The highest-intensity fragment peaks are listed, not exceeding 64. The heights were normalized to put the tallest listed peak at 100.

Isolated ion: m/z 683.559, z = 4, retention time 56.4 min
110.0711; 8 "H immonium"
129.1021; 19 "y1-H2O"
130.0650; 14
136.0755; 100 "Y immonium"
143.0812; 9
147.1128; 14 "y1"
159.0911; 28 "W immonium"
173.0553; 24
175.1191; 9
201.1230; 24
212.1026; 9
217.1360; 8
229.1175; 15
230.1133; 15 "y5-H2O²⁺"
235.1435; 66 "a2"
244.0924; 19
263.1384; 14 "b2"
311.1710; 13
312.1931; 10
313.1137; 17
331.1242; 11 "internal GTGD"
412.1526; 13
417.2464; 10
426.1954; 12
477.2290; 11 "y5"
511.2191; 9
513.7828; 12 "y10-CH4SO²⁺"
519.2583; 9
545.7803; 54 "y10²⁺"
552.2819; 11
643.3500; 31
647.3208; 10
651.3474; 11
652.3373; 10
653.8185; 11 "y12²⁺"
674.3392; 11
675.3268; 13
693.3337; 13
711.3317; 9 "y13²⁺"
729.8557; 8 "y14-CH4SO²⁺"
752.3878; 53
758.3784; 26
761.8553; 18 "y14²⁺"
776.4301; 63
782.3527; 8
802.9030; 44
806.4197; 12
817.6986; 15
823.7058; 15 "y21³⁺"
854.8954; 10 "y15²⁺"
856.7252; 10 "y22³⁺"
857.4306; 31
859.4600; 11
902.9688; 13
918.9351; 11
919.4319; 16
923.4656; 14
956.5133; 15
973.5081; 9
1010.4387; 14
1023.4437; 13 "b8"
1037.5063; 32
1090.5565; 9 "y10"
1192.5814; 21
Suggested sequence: YVETHYTEWTDTDPM[Oxidation]KQIGTGDK
Confidence: strong
Modified residues: oxidation on M15 | Chemical formula: C119H175N29O43S | Order not fixed by the main ion series: E3-E8, T12-D13, P14-I18, G19-D22

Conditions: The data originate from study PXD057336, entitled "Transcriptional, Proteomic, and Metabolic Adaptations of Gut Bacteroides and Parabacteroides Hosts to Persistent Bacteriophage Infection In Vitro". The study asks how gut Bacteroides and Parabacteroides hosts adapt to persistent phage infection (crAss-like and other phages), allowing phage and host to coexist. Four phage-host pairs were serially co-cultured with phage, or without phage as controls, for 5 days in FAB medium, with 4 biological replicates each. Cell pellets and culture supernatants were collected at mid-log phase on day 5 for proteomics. The proteins were cleaved with trypsin. Fragmentation was carried out by HCD, with Orbitrap Exploris 480 as the instrument.